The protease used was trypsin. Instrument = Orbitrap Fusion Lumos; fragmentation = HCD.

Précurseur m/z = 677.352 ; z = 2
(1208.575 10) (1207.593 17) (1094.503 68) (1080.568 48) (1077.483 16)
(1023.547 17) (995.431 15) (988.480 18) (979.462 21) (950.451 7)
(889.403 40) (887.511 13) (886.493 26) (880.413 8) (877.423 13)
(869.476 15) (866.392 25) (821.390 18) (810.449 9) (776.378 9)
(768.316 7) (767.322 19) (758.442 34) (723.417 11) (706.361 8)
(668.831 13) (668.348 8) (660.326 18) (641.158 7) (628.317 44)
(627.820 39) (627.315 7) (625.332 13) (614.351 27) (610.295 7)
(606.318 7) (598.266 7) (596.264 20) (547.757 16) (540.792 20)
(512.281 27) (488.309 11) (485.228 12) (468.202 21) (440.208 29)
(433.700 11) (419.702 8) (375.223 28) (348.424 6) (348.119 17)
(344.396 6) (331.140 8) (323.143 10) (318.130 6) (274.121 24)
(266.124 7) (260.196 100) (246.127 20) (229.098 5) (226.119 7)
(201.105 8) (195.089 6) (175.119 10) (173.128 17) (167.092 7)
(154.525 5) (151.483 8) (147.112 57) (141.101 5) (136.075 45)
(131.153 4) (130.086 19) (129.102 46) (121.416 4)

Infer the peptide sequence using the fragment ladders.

Neutral precursor mass: 1352.689 Da, from m/z 677.352 at charge 2+.

The y series goes from the C-terminus, and its starting value is water plus a proton (19.018):
y1 147.112: +128.094 = K
y2 260.196: +113.084 = L/I
y3 375.223: +115.027 = D
y4 488.309: +113.086 = L/I
y ion 758.442: +270.133 = a gap consistent with N + R
y ion 886.493: +128.051 = Q
y ion 1023.547: +137.054 = H
y ion 1080.568: +57.021 = G
Step from the last y ion to MH+: 273.13 = a gap consistent with C(+57.02) + L/I, or S + W

b-ion ladder, read starting at the N-terminus, from a single proton (1.007):
b2 274.121: +273.114 = a gap consistent with C(+57.02) + L/I, or S + W
b3 331.140: +57.019 = G
b4 468.202: +137.062 = H
b5 596.264: +128.062 = Q
b7 767.322: +171.058 = a gap consistent with G + N
b8 866.392: +99.070 = V
b9 979.462: +113.070 = L/I
b10 1094.503: +115.041 = D
b11 1207.593: +113.090 = L/I
Going from the last b ion to the whole peptide (MH+ minus water): 128.09 = K

So far the sequence reads (273.114 Da)GHQ(171.058 Da)VLDLK, with masses in place of the unread parts. Each L may be isoleucine.

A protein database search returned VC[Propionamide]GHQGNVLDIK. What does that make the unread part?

- VC[Propionamide]: calculated 273.115, observed 273.114
- GN: calculated 171.064, observed 171.058
Peptide mass: 1352.687 Da (calculated).

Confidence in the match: very likely, 90%
What each peak is: y2 (260.196) | b10 (1094.503) | y1 (147.112) | y10 (1080.568) | y1-H2O (129.102) | y11++ 13C (628.317) | y11++ (627.820) | y7 (758.442) | a4 (440.208) | y3 (375.223) | y9++ (512.281) | y8 (886.493) | b8 (866.392) | b2 (274.121) | b4 (468.202) | b9 (979.462) | y10++ (540.792) | b5 (596.264) | a2 (246.127) | b7 (767.322) | y1-NH3 (130.086) | b11 (1207.593) | y9 (1023.547) | b10++ (547.757) | b10-NH3 (1077.483) | y8-NH3 (869.476) | prec-NH3++ (668.831) | y4 (488.309) | b8++ (433.700) | internal GHQ (323.143) | prec-H2O++ (668.348) | b3 (331.140) | internal HQ (266.124) | internal GH-CO (167.092) | internal GH (195.089)